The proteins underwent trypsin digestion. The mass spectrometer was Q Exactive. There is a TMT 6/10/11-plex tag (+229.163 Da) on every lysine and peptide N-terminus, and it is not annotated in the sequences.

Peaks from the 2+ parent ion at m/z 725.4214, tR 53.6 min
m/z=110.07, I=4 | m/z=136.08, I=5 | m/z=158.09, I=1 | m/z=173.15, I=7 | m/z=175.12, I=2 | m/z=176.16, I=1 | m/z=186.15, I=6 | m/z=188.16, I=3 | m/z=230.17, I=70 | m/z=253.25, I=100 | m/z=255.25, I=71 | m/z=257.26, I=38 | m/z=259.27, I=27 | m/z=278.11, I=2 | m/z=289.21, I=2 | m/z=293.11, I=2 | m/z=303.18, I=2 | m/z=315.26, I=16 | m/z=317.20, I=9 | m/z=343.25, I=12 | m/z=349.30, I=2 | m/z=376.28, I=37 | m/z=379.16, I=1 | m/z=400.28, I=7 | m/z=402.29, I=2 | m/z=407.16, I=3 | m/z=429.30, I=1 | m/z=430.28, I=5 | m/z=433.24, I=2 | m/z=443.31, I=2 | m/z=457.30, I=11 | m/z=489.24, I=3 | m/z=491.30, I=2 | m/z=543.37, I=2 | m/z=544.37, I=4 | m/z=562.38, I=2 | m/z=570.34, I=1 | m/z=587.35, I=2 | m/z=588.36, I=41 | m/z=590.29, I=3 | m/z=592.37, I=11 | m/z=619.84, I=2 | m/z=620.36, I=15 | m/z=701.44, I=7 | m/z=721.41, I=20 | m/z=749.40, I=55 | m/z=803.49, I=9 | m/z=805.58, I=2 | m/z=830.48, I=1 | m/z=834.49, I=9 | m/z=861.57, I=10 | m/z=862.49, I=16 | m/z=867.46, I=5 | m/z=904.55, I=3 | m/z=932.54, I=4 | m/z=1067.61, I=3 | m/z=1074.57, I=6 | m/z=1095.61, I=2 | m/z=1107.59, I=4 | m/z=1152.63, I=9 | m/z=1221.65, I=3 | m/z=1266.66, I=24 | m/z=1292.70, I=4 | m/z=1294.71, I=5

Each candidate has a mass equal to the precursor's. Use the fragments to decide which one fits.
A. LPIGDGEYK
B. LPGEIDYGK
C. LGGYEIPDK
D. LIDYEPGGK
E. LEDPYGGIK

LGGYEIPDK, listed as C.

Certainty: firm
Ions assigned: 136.08 imm. Y | 230.17 intact tag | 278.11 internal-GGY | 315.26 a1 | 343.25 b1 | 376.28 y1 | 400.28 b2 | 407.16 internal-GGYE | 429.30 a3 | 457.30 b3 | 491.30 y2 | 570.34 y3-H2O | 588.36 y3 | 592.37 a4 | 620.36 b4 | 701.44 y4 | 721.41 a5 | 749.40 b5 | 830.48 y5 | 834.49 a6 | 862.49 b6 | 1074.57 b8 | 1107.59 y8